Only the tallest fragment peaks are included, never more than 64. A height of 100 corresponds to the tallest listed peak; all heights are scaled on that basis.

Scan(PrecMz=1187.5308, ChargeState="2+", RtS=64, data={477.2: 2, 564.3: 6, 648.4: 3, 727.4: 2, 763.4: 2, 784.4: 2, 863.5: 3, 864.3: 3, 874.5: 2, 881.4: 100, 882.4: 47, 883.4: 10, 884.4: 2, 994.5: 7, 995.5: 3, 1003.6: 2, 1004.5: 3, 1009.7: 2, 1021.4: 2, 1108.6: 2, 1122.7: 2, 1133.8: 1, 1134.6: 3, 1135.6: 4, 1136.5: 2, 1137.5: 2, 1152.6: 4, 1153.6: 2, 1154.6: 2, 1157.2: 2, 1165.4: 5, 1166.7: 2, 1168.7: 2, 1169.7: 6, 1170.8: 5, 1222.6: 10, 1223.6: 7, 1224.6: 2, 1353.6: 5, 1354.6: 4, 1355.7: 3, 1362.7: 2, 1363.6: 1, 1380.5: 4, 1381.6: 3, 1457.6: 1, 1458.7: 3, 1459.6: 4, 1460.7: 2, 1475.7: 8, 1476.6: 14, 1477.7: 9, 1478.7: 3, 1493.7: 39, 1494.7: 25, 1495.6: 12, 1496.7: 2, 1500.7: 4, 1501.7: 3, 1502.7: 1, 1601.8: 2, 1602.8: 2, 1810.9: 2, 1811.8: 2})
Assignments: 477.2: y4+; 564.3: y5+ +S; 784.4: y7+ +GY; 881.4: y8+ +P; 994.5: y9+ +I; 1165.4: y11+ +GN; 1222.6: y12+ +G; 1353.6: y13+ +M; 1500.7: y14+ +F; 1601.8: y15+ +T; 1152.6: b10+; 1380.5: b13+ +GGN; 1493.7: b14+ +I; 863.5: y8-H2O+; 864.3: y8-NH3+; 1004.5: b9-NH3+; 1134.6: b10-H2O+; 1135.6: b10-NH3+; 1475.7: b14-H2O+; 1476.6: b14-NH3+; 882.4: y8+ 13C; 995.5: y9+ 13C; 1136.5: b10-NH3+ 13C; 1153.6: b10+ 13C; 1223.6: y12+ 13C; 1354.6: y13+ 13C; 1381.6: b13+ 13C; 1477.7: b14-NH3+ 13C; 1494.7: b14+ 13C; 1501.7: y14+ 13C; 1602.8: y15+ 13C
Possible identities:
  DQLSNSQTFMGGNIPGYSSTNR | near certain
PTMs: none
Matched intensity: 79%
Cleavages seen: 10 of 21

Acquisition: The study profiles the proteome of Salmonella enterica serovar Typhimurium cells infected with the giant phage SPN3US. It compares them with an uninfected culture at 20 minutes post infection. Each sample's gel lane was cut into six slices that were analysed separately. Digestion was done with trypsin. Data acquired on LTQ Orbitrap Velos. Low-resolution MS/MS; allow 0.5 m/z on fragment masses.